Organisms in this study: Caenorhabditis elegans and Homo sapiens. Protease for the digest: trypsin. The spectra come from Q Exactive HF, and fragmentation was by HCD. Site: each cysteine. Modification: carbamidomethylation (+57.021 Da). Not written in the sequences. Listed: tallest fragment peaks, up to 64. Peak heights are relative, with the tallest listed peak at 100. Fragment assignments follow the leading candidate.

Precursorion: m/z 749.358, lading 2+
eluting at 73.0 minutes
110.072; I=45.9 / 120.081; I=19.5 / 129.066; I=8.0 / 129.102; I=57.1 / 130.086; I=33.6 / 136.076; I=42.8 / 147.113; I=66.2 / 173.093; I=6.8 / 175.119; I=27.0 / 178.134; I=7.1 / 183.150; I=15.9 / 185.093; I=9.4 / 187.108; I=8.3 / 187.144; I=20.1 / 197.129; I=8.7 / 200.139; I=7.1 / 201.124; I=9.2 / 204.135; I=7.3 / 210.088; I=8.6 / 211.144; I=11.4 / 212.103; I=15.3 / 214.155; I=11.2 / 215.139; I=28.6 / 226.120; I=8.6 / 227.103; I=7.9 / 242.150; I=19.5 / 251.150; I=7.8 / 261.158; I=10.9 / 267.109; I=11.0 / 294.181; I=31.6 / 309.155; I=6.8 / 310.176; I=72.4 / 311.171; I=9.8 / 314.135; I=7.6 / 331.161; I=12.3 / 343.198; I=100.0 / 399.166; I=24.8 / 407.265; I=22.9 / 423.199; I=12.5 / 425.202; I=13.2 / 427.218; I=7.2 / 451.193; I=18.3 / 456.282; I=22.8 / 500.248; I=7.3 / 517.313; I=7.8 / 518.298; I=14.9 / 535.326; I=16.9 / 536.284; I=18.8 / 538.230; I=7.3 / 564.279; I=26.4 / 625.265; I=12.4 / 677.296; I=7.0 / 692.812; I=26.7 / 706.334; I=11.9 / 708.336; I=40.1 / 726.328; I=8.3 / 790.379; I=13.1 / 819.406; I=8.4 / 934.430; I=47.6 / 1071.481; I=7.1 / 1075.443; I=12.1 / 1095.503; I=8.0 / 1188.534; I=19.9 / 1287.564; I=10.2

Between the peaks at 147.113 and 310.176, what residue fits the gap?
Between the peaks lies a gap of 163.063, matching tyrosine (Y), for which the residue mass is 163.063.

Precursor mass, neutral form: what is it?
1496.701 Da, i.e. (m/z − 1.00728) × 2.

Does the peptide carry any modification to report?
Negative.

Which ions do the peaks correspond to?
147.113 is y1 +K, 310.176 is y2 +Y, 425.202 is y3 +D, 708.336 is y5 +PW, 934.430 is y7 +PE, 1071.481 is y8 +H, 1287.564 is y10 +SE, 692.812 is y11++ +P, 211.144 is b2 +LP, 427.218 is b4 +SE, 564.279 is b5 +H, 790.379 is b7 +PE, 1188.534 is b10 +PWD, 129.102 is y1-H2O, 130.086 is y1-NH3, 183.150 is a2, 536.284 is a5, 185.093 is PS internal, 227.103 is PE internal, 267.109 is EH internal, 314.135 is PSE internal, 399.166 is PWD internal, 451.193 is PSEH internal, 625.265 is PEPWD internal, 110.072 is H immonium, 136.076 is Y immonium

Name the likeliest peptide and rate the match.
LPSEHPEPWDYK [0.99]

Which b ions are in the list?
b2, b4, b5, b7 and b10.

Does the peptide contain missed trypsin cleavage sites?
It has none.

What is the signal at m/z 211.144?
For m/z 211.144, the assignment is b2: the first 2 residues (LP), charge 1+.